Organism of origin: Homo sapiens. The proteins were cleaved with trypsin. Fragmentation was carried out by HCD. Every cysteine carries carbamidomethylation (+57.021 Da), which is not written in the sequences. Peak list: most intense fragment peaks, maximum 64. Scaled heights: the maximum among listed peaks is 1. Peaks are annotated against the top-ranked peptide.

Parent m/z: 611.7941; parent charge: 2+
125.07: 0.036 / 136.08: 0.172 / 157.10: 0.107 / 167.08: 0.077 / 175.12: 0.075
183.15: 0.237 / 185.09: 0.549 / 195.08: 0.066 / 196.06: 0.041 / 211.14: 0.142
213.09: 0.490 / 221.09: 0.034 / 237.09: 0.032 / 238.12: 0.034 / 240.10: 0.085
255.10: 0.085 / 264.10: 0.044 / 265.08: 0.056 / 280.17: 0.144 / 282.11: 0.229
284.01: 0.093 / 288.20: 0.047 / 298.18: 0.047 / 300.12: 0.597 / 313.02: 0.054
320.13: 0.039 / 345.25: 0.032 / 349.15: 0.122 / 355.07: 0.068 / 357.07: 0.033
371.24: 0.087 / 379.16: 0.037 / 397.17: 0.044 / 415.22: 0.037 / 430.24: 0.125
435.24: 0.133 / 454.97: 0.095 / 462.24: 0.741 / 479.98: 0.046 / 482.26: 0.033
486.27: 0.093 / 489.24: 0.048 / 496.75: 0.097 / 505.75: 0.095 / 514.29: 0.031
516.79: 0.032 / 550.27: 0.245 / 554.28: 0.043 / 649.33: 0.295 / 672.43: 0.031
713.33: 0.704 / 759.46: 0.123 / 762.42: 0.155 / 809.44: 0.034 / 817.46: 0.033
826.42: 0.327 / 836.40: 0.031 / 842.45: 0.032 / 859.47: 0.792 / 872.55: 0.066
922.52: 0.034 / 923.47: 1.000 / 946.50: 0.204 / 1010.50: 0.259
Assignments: y1+ +R (175.12); y2+ +L (288.20); y3+ +M[Oxidation] (435.24); y4+ +D (550.27); y5+ +Y (713.33); y6+ +L (826.42); y7+ +P (923.47); y7++ (462.24); y8+ +S (1010.50); y8++ (505.75); y9++ +P (554.28); b2+ +DP (213.09); b3+ +S (300.12); b4+ +P (397.17); y3-CH4SO+ (371.24); y4-CH4SO+ (486.27); y5-CH4SO+ (649.33); y6-CH4SO+ (762.42); y7-CH4SO+ (859.47); y7-CH4SO++ (430.24); y8-CH4SO+ (946.50); y8-H2O++ (496.75); b2-H2O+ (195.08); b3-H2O+ (282.11); b4-H2O+ (379.16); a2+ (185.09); internal PL-CO (183.15); internal PL (211.14); internal SPL-H2O (280.17); internal SPL (298.18); internal PLYD (489.24); immonium Y (136.08)
Rank 1: DPSPLYDM[Oxidation]LR
Conf.: confident
Other candidates: nothing close
Calculated monoisotopic mass: 1221.5700 Da
Backbone bonds with an ion: 9 of 9
Neutral mass: 1221.574 Da